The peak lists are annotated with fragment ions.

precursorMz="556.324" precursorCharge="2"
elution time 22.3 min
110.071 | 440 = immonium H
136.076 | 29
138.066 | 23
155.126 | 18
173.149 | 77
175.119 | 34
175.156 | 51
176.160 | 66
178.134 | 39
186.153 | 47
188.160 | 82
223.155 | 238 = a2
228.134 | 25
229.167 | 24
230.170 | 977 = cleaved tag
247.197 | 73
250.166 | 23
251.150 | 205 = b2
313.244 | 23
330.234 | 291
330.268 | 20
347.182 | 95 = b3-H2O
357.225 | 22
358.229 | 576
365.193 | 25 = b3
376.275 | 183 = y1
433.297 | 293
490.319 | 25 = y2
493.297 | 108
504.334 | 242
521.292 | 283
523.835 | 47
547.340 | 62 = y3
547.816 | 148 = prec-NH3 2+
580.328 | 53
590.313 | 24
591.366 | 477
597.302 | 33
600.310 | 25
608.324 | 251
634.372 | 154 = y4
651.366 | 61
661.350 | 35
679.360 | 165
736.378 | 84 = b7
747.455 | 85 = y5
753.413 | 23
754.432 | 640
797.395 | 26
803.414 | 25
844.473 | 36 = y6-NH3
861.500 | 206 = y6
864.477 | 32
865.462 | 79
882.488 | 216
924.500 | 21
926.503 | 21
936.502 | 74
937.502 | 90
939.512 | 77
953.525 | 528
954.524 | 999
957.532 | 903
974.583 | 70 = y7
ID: HLNLSGNK[TMT6plex] [0.98]
PTMs: a TMT 6/10/11-plex tag on K8
Calculated monoisotopic mass: 1110.6348 Da
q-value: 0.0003

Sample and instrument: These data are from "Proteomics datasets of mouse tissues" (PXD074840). Organism: Mus musculus. Sample conditions: strain: C57BL/6N; sex: male and female mixed in TMT set. Protease used: trypsin. Instrument and fragmentation method: Orbitrap Exploris 240, HCD.